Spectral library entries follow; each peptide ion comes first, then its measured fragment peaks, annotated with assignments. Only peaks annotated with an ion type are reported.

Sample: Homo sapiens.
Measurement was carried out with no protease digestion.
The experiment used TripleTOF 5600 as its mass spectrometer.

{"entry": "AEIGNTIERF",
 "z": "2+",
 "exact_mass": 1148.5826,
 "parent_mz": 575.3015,
 "MZ": [836.424,201.085,173.091,86.098,949.507,564.314,779.411,451.228,819.400,931.501,818.412,1149.579,102.054,665.365,322.184,1060.548],
 "y": [1.00,0.44,0.41,0.37,0.36,0.28,0.23,0.19,0.14,0.13,0.10,0.10,0.10,0.08,0.07,0.06],
 "label": ["y7","b2","a2","imm(L/I)","y8","y4","y6","y3","y7-NH3","y8-H2O","y7-H2O","prec","imm(E)","y5","y2","y9-H2O"]}
Posterior probability: 0.99

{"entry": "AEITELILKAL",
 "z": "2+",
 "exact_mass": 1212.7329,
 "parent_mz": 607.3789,
 "MZ": [201.086,86.098,173.091,344.185,331.239,242.186,444.321,231.097,457.267,215.138,657.340,203.104,203.142,1013.662,314.175,132.103,415.220,900.569,670.490,84.082,197.127,544.262,882.566,770.428,639.333,799.524,557.405,356.217,243.135,426.312,526.246,397.213,995.662],
 "y": [1.00,0.68,0.60,0.56,0.51,0.44,0.38,0.35,0.33,0.29,0.24,0.22,0.19,0.19,0.19,0.18,0.17,0.16,0.16,0.16,0.15,0.15,0.14,0.14,0.13,0.12,0.12,0.12,0.11,0.11,0.09,0.09,0.09],
 "label": ["b2","imm(L/I)","a2","int EIT","y3","int LK","y4","int TE","int ITEL","int IT","b6","int TE-CO","y2","y9","b3","y1","b4","y8","y6","imm(K-NH3)","int IT-H2O","b5","y8-H2O","b7","b6-H2O","y7","y5","int ELI","int EI","y4-H2O","b5-H2O","b4-H2O","y9-H2O"]}
Posterior probability: 0.99

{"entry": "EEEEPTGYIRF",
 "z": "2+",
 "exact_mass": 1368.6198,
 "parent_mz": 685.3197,
 "MZ": [853.455,241.082,231.097,259.094,655.357,1111.556,370.123,756.406,322.187,435.270,388.138,1369.625,982.495,835.451,688.379,84.046,499.168,598.334,964.489,1093.543,199.109,86.099,517.185,181.096],
 "y": [1.00,0.37,0.14,0.13,0.12,0.11,0.11,0.08,0.08,0.07,0.06,0.05,0.05,0.04,0.04,0.04,0.03,0.03,0.03,0.03,0.02,0.02,0.02,0.02],
 "label": ["y7","b2-H2O","a2","b2","y5","y9","b3-H2O","y6","y2","y3","b3","prec","y8","y7-H2O","int PTGYIR","imm(E-H2O)","b4-H2O","y4","y8-H2O","y9-H2O","int PT","imm(L/I)","b4","int PT-H2O"]}
Posterior probability: 0.99

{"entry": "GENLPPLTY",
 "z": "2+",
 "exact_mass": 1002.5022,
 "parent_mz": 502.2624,
 "MZ": [590.320,301.114,182.081,283.126,187.072,386.202,493.269,414.202,308.196,572.307,159.076,70.066,822.430,86.096,721.382,409.242,136.074,211.146,608.306,475.252,183.150,273.116,590.287,195.112,794.447,265.116],
 "y": [1.00,0.58,0.37,0.31,0.26,0.18,0.17,0.16,0.15,0.14,0.13,0.11,0.11,0.09,0.09,0.09,0.07,0.07,0.06,0.06,0.05,0.05,0.04,0.04,0.04,0.03],
 "label": ["y5","b3","y1","y2","b2","a4","y4","b4","int LPP","y5-H2O","a2","imm(P)","b8","imm(L/I)","b7","int PPLT","imm(Y)","int LP","b6","y4-H2O","int LP-CO","a3","b6-H2O","int PP","a8","y2-H2O"]}
Posterior probability: 0.99

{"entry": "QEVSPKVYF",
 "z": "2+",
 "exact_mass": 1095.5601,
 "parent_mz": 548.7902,
 "MZ": [653.364,136.078,329.149,913.478,240.100,166.086,412.256,426.199,740.390,230.114,750.416,313.189,751.402,651.341,325.224,120.083,1096.564,340.154,258.106,241.083,839.467,914.467,488.284,427.183,931.484,357.177,339.172],
 "y": [1.00,0.86,0.83,0.68,0.63,0.60,0.59,0.50,0.48,0.45,0.45,0.45,0.43,0.43,0.37,0.36,0.33,0.31,0.29,0.27,0.24,0.23,0.21,0.20,0.17,0.15,0.15],
 "label": ["y5","imm(Y)","y2","b8-H2O","b2-H2O","y1","int VSPK","b4-H2O","y6","a2","b7-H2O","int SPK","b7-NH3","b6-H2O","int PKV","imm(F)","prec","b3-NH3","b2","b2-NH3","y7","b8-NH3","int PKVY","b4-NH3","b8","b3","b3-H2O"]}
Posterior probability: 0.99

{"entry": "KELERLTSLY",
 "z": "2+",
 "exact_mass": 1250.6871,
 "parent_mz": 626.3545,
 "MZ": [1251.695,1123.597,1042.625,994.552,939.518,1052.600,182.083,86.099,240.136,957.538,752.430,1070.621,136.078,617.343,295.166,852.498,656.363,769.460,1105.580,870.512,258.146,881.481],
 "y": [1.00,0.19,0.15,0.15,0.07,0.05,0.04,0.04,0.03,0.02,0.02,0.02,0.02,0.02,0.02,0.01,0.01,0.01,0.01,0.01,0.01,0.01],
 "label": ["prec","y9","a9","y8","b8-H2O","b9-H2O","y1","imm(L/I)","b2-H2O","b8","y6","b9","imm(Y)","prec-H2O(2+)","y2","b7-H2O","b5","b6","y9-H2O","b7","b2","y7"]}
Posterior probability: 0.99